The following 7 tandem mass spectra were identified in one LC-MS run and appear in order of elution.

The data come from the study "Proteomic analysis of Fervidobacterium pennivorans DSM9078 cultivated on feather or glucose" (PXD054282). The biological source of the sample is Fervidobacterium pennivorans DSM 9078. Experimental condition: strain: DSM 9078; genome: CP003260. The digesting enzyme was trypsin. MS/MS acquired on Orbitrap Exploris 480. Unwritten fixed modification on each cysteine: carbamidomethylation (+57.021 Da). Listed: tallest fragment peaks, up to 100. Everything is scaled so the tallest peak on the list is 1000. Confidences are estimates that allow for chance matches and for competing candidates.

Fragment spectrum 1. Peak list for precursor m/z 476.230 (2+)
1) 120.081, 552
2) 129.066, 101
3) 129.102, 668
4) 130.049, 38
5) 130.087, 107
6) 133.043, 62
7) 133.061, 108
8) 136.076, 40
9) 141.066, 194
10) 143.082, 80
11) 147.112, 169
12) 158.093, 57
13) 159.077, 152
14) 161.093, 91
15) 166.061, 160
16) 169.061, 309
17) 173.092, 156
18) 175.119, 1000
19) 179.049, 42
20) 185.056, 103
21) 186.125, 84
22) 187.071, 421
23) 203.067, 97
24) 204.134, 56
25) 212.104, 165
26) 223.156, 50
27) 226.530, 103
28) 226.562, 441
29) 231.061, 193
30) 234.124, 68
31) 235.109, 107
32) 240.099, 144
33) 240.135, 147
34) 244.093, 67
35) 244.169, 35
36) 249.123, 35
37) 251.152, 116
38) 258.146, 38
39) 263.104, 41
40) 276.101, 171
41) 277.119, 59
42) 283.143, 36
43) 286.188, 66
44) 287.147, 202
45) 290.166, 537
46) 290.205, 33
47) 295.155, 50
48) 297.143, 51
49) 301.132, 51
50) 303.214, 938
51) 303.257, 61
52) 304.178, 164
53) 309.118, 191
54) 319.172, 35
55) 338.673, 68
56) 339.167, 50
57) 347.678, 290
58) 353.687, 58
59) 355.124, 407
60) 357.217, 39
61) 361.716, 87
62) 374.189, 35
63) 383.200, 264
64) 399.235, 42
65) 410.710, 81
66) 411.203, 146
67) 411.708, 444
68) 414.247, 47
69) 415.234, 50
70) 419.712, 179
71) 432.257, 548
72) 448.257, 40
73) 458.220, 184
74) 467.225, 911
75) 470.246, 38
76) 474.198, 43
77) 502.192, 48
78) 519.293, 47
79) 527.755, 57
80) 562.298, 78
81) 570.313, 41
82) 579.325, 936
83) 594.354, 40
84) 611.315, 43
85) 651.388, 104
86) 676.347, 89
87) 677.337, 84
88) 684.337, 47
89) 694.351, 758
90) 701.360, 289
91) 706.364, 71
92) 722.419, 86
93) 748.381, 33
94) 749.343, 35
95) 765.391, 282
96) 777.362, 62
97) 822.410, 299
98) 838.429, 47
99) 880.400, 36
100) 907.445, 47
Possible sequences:
#1 EGADFEKR | high, 99%
Formula: C40H62N12O15 | Stretches of unproven order: none
Assigned peaks: {"175.119": "y1", "303.214": "y2", "579.325": "y4", "467.225": "p-H2O(2+)", "694.351": "y5", "120.081": "immonium F", "432.257": "y3", "290.166": "y4(2+)", "411.708": "y7(2+)", "187.071": "b2", "355.124": "b4-H2O", "169.061": "b2-H2O", "822.410": "y7", "347.678": "y5(2+)", "765.391": "y6", "383.200": "y6(2+)", "159.077": "a2", "240.135": "internal EK-H2O", "240.099": "b3-H2O", "235.109": "internal DF-CO", "129.066": "internal GA", "676.347": "y5-H2O", "562.298": "y4-NH3", "338.673": "y5-H2O(2+)", "244.093": "internal GAD", "286.188": "y2-NH3", "277.119": "internal FE", "158.093": "y1-NH3", "339.167": "y5-NH3(2+)", "415.234": "y3-NH3", "502.192": "b5-H2O", "414.247": "y3-H2O", "263.104": "internal DF", "258.146": "internal EK", "374.189": "y6-H2O(2+)", "249.123": "internal FE-CO"}

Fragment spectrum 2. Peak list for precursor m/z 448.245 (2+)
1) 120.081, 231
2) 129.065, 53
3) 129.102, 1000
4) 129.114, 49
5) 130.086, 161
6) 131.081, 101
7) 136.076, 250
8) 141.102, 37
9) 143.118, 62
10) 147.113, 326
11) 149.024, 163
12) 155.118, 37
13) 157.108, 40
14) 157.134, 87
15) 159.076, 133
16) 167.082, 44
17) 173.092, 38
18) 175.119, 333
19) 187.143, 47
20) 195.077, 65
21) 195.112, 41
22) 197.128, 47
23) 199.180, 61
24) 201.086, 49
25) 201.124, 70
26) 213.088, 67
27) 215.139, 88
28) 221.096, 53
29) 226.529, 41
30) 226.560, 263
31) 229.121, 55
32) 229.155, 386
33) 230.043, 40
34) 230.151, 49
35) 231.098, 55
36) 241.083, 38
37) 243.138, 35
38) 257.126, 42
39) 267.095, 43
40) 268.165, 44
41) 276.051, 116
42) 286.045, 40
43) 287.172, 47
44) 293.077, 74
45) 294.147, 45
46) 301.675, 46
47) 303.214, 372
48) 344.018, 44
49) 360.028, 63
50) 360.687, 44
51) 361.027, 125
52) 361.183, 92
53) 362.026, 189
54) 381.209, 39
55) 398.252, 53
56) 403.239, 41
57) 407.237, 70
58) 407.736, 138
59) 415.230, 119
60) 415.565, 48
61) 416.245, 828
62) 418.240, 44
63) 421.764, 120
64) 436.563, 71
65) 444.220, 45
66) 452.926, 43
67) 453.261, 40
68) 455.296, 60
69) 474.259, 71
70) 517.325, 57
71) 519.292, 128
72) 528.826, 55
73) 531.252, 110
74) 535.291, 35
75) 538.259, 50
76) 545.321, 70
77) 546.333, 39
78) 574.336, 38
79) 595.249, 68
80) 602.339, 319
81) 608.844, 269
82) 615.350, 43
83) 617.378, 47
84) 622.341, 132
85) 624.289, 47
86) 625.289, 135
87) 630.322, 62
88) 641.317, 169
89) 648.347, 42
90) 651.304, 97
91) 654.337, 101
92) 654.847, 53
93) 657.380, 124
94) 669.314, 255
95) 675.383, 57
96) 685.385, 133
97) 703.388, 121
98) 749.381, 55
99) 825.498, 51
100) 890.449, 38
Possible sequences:
#1 RALGFGM[+15.9949]K | fairly high, 90%
Formula: C39H66N12O10S | Stretches of unproven order: R1-G4
Assigned peaks: {"129.102": "y1-H2O", "416.245": "p-CH4SO(2+)", "147.113": "y1", "602.339": "b6", "120.081": "immonium F", "130.086": "y1-NH3", "545.321": "b5", "517.325": "a5", "675.383": "y7-CH4SO", "749.381": "b7", "398.252": "b4", "129.114": "a1", "230.151": "y2-CH4SO", "287.172": "y3-CH4SO", "301.675": "b6(2+)", "294.147": "y2"}

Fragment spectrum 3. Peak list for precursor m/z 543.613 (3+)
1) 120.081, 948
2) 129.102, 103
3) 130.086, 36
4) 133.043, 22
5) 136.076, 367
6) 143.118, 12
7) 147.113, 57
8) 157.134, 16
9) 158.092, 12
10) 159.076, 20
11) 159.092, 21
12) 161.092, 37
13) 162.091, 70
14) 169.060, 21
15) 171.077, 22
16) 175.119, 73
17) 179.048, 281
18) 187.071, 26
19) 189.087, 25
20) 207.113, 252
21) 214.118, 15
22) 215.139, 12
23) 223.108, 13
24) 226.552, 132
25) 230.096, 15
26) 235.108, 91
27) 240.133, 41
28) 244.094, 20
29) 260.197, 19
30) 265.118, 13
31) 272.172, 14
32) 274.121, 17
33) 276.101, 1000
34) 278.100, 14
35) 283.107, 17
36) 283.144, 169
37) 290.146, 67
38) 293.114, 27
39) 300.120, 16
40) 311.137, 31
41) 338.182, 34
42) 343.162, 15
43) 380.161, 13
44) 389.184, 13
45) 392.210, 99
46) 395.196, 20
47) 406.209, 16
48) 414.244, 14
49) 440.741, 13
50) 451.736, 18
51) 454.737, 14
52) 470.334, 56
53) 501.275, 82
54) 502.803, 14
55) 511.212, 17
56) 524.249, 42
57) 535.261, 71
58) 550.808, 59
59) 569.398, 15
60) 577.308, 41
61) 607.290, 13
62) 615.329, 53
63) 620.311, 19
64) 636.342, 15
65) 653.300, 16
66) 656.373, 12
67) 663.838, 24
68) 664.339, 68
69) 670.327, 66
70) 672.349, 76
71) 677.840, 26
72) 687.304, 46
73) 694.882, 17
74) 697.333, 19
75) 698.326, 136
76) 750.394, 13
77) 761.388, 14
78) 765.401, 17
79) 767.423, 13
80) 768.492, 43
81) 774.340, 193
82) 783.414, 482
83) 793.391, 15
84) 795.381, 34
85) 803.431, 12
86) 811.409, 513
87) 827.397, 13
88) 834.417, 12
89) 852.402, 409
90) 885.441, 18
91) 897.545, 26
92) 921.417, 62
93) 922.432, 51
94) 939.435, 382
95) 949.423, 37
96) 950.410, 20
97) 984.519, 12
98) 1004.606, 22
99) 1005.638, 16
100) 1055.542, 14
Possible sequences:
#1 EGVNEVVLVERDDR | fairly high, 90%
Formula: C67H113N21O26 | Stretches of unproven order: V9-D12
Assigned peaks: {"501.275": "y8(2+)", "672.349": "y11(2+)", "175.119": "y1", "290.146": "y2", "550.808": "y9(2+)", "615.329": "y10(2+)", "187.071": "b2", "663.838": "y11-NH3(2+)", "169.060": "b2-H2O", "159.076": "a2", "395.196": "y6(2+)", "885.441": "y7-NH3", "451.736": "y7(2+)", "511.212": "b5-H2O", "750.394": "y13(2+)", "158.092": "y1-NH3", "984.519": "y8-NH3"}

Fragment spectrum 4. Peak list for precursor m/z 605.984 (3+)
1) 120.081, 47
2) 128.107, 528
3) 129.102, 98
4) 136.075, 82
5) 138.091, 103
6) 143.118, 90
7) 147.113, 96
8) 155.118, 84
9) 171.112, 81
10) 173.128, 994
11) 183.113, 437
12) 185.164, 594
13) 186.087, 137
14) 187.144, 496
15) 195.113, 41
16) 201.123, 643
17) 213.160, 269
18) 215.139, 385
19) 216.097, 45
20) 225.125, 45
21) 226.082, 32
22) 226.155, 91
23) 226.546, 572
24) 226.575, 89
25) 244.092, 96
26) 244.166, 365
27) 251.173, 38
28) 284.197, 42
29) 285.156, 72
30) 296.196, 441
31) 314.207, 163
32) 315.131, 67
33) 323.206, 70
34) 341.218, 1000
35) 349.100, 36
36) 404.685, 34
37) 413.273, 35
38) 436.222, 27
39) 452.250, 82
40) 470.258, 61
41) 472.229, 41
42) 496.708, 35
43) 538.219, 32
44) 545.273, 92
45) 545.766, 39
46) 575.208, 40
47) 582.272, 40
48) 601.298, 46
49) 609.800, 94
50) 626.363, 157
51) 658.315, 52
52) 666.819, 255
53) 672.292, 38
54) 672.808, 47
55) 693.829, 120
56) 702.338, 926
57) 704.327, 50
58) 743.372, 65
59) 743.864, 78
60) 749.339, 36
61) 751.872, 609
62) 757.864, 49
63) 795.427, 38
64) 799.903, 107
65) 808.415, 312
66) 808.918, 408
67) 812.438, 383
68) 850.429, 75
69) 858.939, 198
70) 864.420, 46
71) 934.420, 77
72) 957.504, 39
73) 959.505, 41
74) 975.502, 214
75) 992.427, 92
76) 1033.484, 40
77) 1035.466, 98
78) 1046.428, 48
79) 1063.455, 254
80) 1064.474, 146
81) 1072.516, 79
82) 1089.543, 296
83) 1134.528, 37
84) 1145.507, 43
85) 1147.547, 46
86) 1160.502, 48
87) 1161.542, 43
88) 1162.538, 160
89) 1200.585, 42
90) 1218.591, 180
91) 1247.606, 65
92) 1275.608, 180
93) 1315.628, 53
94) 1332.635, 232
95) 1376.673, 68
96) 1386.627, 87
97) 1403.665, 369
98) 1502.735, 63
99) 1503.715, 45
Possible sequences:
#1 VTLVANENYWREPPK | high, 99%
Formula: C83H126N22O24 | Stretches of unproven order: none
Assigned peaks: {"341.218": "y3", "173.128": "a2", "702.338": "y11(2+)", "201.123": "b2", "751.872": "y12(2+)", "185.164": "internal LV-CO", "187.144": "internal TL-CO", "296.196": "b3-H2O", "183.113": "b2-H2O", "808.918": "y13(2+)+i", "215.139": "internal TL", "812.438": "y6", "1403.665": "y11", "244.166": "y2", "808.415": "y13(2+)", "1089.543": "y8", "213.160": "internal LV", "666.819": "y10(2+)", "1332.635": "y10", "975.502": "y7", "858.939": "y14(2+)", "1218.591": "y9", "314.207": "b3", "626.363": "y5", "186.087": "internal AN", "693.829": "y11-NH3(2+)", "799.903": "y13-NH3(2+)", "129.102": "y1-H2O", "147.113": "y1", "244.092": "internal NE", "609.800": "y9(2+)", "545.273": "y8(2+)", "226.155": "y2-H2O", "1386.627": "y11-NH3", "136.075": "immonium Y", "452.250": "y4-H2O", "171.112": "y3(2+)", "1072.516": "y8-NH3", "850.429": "y14-NH3(2+)", "285.156": "internal VAN", "323.206": "y3-H2O", "315.131": "internal ANE", "1502.735": "y12", "470.258": "y4", "658.315": "y10-NH3(2+)", "216.097": "internal NE-CO", "1200.585": "y9-H2O", "284.197": "internal LVA", "472.229": "internal WRE", "195.113": "internal PP", "957.504": "y7-H2O", "413.273": "b4", "226.082": "internal NE-H2O"}

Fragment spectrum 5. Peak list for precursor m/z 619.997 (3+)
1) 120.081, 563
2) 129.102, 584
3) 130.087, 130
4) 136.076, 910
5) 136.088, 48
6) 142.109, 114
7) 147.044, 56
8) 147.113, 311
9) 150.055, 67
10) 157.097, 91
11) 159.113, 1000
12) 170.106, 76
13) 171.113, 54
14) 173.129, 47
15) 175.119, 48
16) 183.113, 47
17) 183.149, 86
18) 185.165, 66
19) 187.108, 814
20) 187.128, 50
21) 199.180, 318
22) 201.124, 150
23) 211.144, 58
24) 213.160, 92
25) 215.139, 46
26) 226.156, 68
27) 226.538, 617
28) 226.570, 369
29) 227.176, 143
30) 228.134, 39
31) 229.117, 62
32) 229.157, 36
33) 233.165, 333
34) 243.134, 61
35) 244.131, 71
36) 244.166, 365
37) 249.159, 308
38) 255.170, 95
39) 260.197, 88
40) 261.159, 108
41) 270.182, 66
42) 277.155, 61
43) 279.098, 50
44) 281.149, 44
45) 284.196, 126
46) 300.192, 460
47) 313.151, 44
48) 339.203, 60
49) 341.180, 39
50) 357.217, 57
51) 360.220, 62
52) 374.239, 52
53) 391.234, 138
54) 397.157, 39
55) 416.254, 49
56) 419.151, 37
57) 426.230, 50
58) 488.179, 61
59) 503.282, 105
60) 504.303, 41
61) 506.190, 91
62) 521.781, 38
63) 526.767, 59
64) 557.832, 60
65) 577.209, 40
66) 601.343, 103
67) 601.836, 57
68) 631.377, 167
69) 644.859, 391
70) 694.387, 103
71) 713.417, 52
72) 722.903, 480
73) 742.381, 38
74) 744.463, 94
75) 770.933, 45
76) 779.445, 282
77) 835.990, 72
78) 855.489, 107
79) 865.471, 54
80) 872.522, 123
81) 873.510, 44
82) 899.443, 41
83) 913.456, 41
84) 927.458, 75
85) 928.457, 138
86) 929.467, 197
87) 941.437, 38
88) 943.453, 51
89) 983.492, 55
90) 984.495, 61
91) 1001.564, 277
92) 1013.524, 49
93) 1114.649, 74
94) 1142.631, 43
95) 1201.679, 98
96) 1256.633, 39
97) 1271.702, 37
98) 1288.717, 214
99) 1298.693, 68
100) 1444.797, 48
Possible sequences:
#1 FIEVLNEYHLEINPK | fairly high, 90%
Formula: C87H132N20O25 | Stretches of unproven order: F1-I2, E3-L5, N6-E7, Y8-H9, L10-N13
Assigned peaks: {"136.076": "immonium Y", "129.102": "y1-H2O", "120.081": "immonium F", "244.166": "y2", "233.165": "a2", "147.113": "y1", "130.087": "y1-NH3", "261.159": "b2", "226.156": "y2-H2O", "357.217": "y6(2+)", "713.417": "y6", "1013.524": "y8", "341.180": "y3-NH3", "1256.633": "y10", "742.381": "b12-NH3(2+)"}

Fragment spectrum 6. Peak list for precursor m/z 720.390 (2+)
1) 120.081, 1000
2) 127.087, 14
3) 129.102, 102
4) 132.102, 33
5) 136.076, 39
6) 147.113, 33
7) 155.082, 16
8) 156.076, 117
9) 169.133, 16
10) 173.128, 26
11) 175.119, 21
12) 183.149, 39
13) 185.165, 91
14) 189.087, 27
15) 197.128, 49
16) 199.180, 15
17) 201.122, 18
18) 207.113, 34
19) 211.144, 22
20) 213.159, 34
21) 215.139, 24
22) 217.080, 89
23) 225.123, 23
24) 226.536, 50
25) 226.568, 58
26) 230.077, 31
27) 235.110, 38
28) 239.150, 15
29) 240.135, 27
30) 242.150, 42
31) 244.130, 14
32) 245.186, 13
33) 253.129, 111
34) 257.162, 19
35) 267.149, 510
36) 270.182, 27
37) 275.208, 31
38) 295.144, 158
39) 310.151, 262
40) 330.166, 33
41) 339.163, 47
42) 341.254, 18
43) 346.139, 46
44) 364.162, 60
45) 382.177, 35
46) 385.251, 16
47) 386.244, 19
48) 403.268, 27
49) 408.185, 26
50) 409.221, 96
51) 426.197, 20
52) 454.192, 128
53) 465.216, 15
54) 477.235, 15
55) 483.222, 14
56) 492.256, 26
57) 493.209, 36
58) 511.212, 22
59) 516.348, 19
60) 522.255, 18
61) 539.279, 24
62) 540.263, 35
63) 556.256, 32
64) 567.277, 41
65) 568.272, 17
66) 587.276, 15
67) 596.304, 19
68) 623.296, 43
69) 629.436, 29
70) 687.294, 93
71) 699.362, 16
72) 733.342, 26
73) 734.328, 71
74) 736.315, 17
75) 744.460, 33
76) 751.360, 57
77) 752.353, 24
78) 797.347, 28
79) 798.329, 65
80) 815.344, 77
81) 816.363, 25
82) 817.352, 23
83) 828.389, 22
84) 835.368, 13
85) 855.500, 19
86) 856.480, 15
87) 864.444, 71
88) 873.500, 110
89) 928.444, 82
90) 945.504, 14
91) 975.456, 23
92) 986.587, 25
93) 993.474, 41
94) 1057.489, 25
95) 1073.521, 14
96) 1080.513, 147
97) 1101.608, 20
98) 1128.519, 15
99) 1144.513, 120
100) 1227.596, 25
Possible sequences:
#1 [-17.0265]-QLNDIEDLIQKK | fairly high, 90%
Formula: C63H106N16O22 | Stretches of unproven order: Q1-L2
Assigned peaks: {"454.192": "b4", "873.500": "y7", "129.102": "y1-H2O", "197.128": "a2", "339.163": "b3", "567.277": "b5", "207.113": "b2-H2O", "147.113": "y1", "744.460": "y6", "275.208": "y2", "629.436": "y5", "403.268": "y3", "986.587": "y8", "539.279": "a5", "225.123": "b2", "1101.608": "y9", "426.197": "a4", "855.500": "y7-H2O", "516.348": "y4", "386.244": "y3-NH3", "856.480": "y7-NH3"}

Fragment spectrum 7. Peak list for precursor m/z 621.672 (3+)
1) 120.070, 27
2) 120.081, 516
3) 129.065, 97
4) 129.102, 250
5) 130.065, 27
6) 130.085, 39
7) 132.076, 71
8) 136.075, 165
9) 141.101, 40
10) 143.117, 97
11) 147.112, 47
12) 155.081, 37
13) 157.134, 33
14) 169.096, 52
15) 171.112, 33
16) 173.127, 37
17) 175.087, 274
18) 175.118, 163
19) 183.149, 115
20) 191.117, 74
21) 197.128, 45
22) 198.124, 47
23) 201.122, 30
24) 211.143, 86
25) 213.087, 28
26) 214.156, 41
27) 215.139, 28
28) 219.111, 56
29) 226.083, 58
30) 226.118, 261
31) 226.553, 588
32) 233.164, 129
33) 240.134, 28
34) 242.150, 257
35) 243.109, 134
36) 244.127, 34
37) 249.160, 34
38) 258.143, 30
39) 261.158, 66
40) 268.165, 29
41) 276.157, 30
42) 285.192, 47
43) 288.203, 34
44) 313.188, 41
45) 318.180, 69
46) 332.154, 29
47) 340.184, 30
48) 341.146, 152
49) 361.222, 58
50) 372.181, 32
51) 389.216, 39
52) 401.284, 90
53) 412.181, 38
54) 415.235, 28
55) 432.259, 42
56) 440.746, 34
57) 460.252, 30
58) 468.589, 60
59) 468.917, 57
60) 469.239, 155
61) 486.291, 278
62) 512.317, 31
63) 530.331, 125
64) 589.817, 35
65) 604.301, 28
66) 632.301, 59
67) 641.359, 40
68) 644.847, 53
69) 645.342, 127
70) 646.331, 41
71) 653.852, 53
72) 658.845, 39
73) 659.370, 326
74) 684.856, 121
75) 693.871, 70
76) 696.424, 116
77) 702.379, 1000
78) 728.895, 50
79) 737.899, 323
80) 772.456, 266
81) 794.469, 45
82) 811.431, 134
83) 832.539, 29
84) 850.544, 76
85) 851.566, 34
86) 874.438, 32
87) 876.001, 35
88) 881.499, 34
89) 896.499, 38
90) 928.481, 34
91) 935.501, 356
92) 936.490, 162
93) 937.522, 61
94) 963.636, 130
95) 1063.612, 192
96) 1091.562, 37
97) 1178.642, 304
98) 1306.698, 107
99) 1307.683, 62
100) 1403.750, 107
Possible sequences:
#1 AGLFAPQDKYIEELLR | high, 99%
Formula: C86H135N21O25 | Stretches of unproven order: A1-G2
Assigned peaks: {"702.379": "y11(2+)", "120.081": "immonium F", "659.370": "y5", "737.899": "y12(2+)", "1178.642": "y9", "772.456": "y6", "226.118": "internal PQ", "242.150": "b3", "1063.612": "y8", "136.075": "immonium Y", "175.118": "y1", "469.239": "internal PQDK", "341.146": "internal PQD", "811.431": "y13(2+)", "233.164": "internal LF-CO", "645.342": "y10-NH3(2+)", "530.331": "y4", "1403.750": "y11", "1306.698": "y10", "129.065": "b2", "143.117": "internal GL-CO", "401.284": "y3", "191.117": "internal FA-CO", "693.871": "y11-NH3(2+)", "318.180": "internal GLF", "261.158": "internal LF", "632.301": "internal PQDKY", "361.222": "a4", "219.111": "internal FA", "644.847": "y10-H2O(2+)", "653.852": "y10(2+)", "169.096": "internal AP", "728.895": "y12-H2O(2+)", "198.124": "internal PQ-CO", "432.259": "a5", "214.156": "a3", "641.359": "y5-H2O", "141.101": "internal AP-CO", "389.216": "b4", "412.181": "internal APQD", "1091.562": "b10", "589.817": "y9(2+)", "928.481": "b9", "244.127": "internal DK", "288.203": "y2", "171.112": "internal GL", "512.317": "y4-H2O", "460.252": "b5"}